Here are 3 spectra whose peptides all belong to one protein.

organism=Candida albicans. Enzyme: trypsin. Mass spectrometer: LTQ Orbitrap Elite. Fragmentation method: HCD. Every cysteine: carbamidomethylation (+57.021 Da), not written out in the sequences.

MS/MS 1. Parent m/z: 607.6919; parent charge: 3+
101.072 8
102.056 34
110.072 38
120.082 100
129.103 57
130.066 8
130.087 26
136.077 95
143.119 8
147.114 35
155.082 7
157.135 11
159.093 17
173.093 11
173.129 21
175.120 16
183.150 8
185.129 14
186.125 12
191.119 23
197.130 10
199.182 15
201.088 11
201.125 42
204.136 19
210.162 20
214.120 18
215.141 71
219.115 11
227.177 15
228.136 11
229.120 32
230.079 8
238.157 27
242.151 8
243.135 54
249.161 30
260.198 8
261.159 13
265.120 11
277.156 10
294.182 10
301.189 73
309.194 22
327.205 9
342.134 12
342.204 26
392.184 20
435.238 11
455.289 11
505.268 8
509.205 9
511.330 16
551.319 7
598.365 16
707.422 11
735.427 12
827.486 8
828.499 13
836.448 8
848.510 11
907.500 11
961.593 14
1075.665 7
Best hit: LEYIDLLLIHSPLPGK
How sure: firm
Interpreted peaks: immonium E = 102.056, immonium H = 110.072, y1-H2O = 129.103, y1-NH3 = 130.087, immonium Y = 136.077, y1 = 147.114, y2-H2O = 186.125, y2 = 204.136, a2 = 215.141, b2 = 243.135, y3 = 301.189, internal IDL = 342.204, internal YID = 392.184, internal IHSP = 435.238, internal IDLL = 455.289, internal YIDL = 505.268, y5 = 511.330, y6 = 598.365, y7 = 735.427, y8 = 848.510, y9 = 961.593

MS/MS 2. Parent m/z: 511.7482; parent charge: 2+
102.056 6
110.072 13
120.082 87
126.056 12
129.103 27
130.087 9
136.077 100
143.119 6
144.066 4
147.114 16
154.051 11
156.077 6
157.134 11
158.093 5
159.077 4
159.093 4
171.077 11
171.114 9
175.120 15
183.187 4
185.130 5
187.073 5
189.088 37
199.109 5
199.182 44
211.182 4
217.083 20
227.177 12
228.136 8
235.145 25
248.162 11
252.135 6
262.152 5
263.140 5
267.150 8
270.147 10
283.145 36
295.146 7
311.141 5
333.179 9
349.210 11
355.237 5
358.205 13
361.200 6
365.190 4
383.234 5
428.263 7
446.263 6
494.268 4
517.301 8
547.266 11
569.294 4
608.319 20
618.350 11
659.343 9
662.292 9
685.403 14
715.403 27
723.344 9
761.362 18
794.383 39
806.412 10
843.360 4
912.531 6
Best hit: SEFFYTTK
How sure: firm
Interpreted peaks: immonium E = 102.056, immonium F = 120.082, y1-H2O = 129.103, y1-NH3 = 130.087, immonium Y = 136.077, y1 = 147.114, a2 = 189.088, b2 = 217.083, y2 = 248.162, y3 = 349.210, y4-H2O = 494.268, y5 = 659.343, y6 = 806.412

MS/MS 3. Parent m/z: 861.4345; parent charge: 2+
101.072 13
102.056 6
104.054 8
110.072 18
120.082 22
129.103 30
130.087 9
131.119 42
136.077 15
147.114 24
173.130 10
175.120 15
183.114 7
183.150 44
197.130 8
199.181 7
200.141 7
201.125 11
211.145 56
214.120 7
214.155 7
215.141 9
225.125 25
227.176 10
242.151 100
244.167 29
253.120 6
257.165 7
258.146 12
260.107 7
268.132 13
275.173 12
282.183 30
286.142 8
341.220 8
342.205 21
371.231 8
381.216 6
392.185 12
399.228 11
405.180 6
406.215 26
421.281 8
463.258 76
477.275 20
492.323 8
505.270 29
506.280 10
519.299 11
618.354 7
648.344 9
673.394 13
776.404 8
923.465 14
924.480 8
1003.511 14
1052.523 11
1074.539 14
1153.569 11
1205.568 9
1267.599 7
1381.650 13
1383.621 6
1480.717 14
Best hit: LQVNNTEFQEIMQK
How sure: firm
Interpreted peaks: immonium Q = 101.072, immonium E = 102.056, immonium M = 104.054, immonium F = 120.082, y1-H2O = 129.103, y1-NH3 = 130.087, y1 = 147.114, a2 = 214.155, b2-NH3 = 225.125, b2 = 242.151, y2-H2O = 257.165, y2-NH3 = 258.146, y2 = 275.173, b3 = 341.220, internal EFQ = 405.180, y3 = 406.215, y4 = 519.299, y5 = 648.344, y6 = 776.404, y7 = 923.465, y8 = 1052.523, y9 = 1153.569, y10 = 1267.599, y11 = 1381.650, y12 = 1480.717

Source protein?
2-dehydropantolactone reductase (CAALFM_C306860CA, Q5ADM5).

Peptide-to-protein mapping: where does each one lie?
SEFFYTTK (73-80), LEYIDLLLIHSPLPGK (106-121), LQVNNTEFQEIMQK (203-216).

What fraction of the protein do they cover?
13% of the protein: 38 of 282 residues.